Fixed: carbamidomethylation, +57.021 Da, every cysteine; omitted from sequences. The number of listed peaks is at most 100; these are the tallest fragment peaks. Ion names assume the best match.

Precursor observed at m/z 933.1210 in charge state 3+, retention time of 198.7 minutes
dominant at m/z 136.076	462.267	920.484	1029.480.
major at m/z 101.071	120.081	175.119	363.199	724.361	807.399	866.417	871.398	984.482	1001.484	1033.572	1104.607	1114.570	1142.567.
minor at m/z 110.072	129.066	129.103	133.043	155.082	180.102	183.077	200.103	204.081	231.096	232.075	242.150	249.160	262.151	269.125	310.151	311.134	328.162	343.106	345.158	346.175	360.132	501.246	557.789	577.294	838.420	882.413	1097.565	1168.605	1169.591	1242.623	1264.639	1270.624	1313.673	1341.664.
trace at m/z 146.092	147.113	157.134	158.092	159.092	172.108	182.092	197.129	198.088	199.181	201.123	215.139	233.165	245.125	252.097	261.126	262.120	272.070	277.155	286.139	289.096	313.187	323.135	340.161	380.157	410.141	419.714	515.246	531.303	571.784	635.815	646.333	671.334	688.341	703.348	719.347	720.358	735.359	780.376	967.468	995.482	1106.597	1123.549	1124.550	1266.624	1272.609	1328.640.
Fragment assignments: 175.119 -> y1 | 262.151 -> y2 | 363.199 -> y3 | 462.267 -> y4 | 577.294 -> y5 | 724.361 -> y6 | 871.398 -> y7 | 984.482 -> y8 | 1097.565 -> y9 | 1168.605 -> y10 | 1328.640 -> y11 | 262.120 -> b3 | 531.303 -> b5 | 646.333 -> b6 | 703.348 -> b7 | 866.417 -> b8 | 1029.480 -> b9 | 515.246 -> b9^2 | 1142.567 -> b10 | 571.784 -> b10^2 | 1270.624 -> b11 | 635.815 -> b11^2 | 1341.664 -> b12 | 671.334 -> b12^2 | 735.359 -> b13^2 | 158.092 -> y1-NH3 | 245.125 -> y2-NH3 | 346.175 -> y3-NH3 | 807.399 -> y7-CH4SO | 920.484 -> y8-CH4SO | 1033.572 -> y9-CH4SO | 1104.607 -> y10-CH4SO | 1264.639 -> y11-CH4SO | 1124.550 -> b10-H2O | 838.420 -> a8 | 1001.484 -> a9 | 1114.570 -> a10 | 1242.623 -> a11 | 1313.673 -> a12 | 172.108 -> int. QA-CO | 200.103 -> int. QA | 201.123 -> int. VT | 204.081 -> int. CA-CO | 232.075 -> int. CA | 242.150 -> int. IQ | 249.160 -> int. YI-CO | 261.126 -> int. IM[Oxidation] | 277.155 -> int. YI | 289.096 -> int. QC | 313.187 -> int. IQA | 328.162 -> int. QAQ | 345.158 -> int. CAI | 360.132 -> int. AQC | 410.141 -> int. M[Oxidation]FD | 101.071 -> Imm-Q | 120.081 -> Imm-F | 133.043 -> Imm-C(cam) | 136.076 -> Imm-Y
Candidates:
1. FGGLRDGYYIQAQCAIIM[Oxidation]FDVTSR [99%]
Mods: oxidation on M18 | Calculated monoisotopic mass: 2796.3364 Da | Mass error: +1.7 ppm | Matched intensity: 79% | Residues whose order the peaks leave open: F1-G3, L4-R5

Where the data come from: Derived from Homo sapiens. Experimental condition: material: primary fibroblasts; treatment: interleukin 1-beta; extract: cytoplasmic fraction; method: Q Exactive, data-dependent, label-free. Digestion of the proteins employed trypsin. Fragmentation | HCD.